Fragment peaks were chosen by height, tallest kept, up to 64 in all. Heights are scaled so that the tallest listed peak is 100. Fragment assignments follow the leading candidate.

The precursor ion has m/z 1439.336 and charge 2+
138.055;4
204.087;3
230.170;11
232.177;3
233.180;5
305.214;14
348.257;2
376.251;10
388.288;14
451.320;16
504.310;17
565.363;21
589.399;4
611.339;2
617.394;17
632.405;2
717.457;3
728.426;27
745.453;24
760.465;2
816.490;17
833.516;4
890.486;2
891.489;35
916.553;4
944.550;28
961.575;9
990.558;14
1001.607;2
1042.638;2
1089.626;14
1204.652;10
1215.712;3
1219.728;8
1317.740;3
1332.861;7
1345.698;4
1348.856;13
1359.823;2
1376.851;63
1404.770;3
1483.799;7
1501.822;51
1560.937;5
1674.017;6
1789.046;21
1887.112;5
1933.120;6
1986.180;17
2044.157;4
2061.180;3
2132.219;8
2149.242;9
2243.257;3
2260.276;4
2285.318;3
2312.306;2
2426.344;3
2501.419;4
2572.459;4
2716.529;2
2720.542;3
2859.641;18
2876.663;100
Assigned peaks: y1+ 451.320; y2+ 565.363; y3+ 728.426; y4+ 891.489; y5+ 990.558; y6+ 1089.626; y7+ 1204.652; y8+ 1317.740; y9+ 1404.770; y10+ 1501.822; b1+ 376.251; b2+ 504.310; b3+ 617.394; b4+ 745.453; b5+ 816.490; b6+ 944.550; b7+ 1376.851; b9+ 1560.937; b10+ 1674.017; b11+ 1789.046; y10-H2O+ 1483.799; y12-H2O+ 2044.157; y14-H2O+ 2243.257; b7-NH3+ 1359.823; b14-H2O+ 2132.219; a1+ 348.257; a3+ 589.399; a4+ 717.457; a6+ 916.553; a7+ 1348.856; internal PSIDVV 611.339; internal AQK(+304.21) 632.405; internal QAQK(+304.21) 760.465; tag ion 305.214
Best match: (+304.21)-AQIQAQK(+304.21)PSIDVVYYNK(+304.21)
Confidence: confident, 99%
Calculated mass: 2876.6582 Da
Matched intensity: 64%
From protein: Sideroflexin-3 (Sfxn3, Q9JHY2)
Protein positions: 303-319

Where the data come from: The sample material stems from Rattus norvegicus. Sample conditions: material: hippocampus; time: young adult (8 weeks old at start); tmt mix: ethanol gavage and water gavage rats; fraction: 13. Proteolytic enzyme: trypsin. These spectra were measured on Q Exactive HF.